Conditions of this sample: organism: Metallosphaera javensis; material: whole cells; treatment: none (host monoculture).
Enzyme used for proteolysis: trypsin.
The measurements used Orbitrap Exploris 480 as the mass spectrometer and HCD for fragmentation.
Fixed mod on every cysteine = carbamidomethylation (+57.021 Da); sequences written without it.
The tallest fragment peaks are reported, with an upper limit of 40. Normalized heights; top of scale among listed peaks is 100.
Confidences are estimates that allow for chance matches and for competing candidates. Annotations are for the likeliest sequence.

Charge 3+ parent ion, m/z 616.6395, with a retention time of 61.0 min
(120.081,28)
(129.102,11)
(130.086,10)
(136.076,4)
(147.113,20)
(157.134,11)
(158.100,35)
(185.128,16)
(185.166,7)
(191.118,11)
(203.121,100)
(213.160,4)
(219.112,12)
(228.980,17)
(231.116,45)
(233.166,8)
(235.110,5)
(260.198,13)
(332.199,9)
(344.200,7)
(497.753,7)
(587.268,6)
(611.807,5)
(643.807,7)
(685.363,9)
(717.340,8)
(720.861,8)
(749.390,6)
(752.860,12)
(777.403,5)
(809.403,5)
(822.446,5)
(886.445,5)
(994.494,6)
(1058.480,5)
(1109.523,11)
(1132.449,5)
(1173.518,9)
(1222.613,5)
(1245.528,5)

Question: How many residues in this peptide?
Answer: Peptide length = 17 residues.

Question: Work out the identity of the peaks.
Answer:
m/z 120.081: immonium F
m/z 129.102: y1-H2O
m/z 130.086: y1-NH3
m/z 147.113: y1
m/z 157.134: int. IA-CO
m/z 185.128: int. IA
m/z 185.166: int. VI-CO
m/z 191.118: int. AF-CO
m/z 203.121: a2
m/z 213.160: int. VI
m/z 219.112: int. AF
m/z 231.116: b2
m/z 260.198: y2
m/z 332.199: int. IAF
m/z 344.200: b3
m/z 587.268: y11²⁺
m/z 611.807: y12-CH4SO²⁺
m/z 643.807: y12²⁺
m/z 717.340: y13²⁺
m/z 720.861: y14-CH4SO²⁺
m/z 749.390: y7
m/z 752.860: y14²⁺
m/z 777.403: y15-CH4SO²⁺
m/z 809.403: y15²⁺
m/z 822.446: y8-CH4SO
m/z 886.445: y8
m/z 994.494: y10-CH4SO
m/z 1109.523: y11-CH4SO
m/z 1173.518: y11
m/z 1222.613: y12-CH4SO

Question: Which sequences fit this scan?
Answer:
1. MVIAFLDGDHGGDM[Oxidation]ILK | almost certain, 99%

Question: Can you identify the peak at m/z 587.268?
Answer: m/z 587.268 corresponds to y11²⁺, i.e. the last 11 residues (DGDHGGDMILK), charge 2+.

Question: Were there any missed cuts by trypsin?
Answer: No.

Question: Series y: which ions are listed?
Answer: y1, y2, y7, y8, y11, y12, y13, y14 and y15.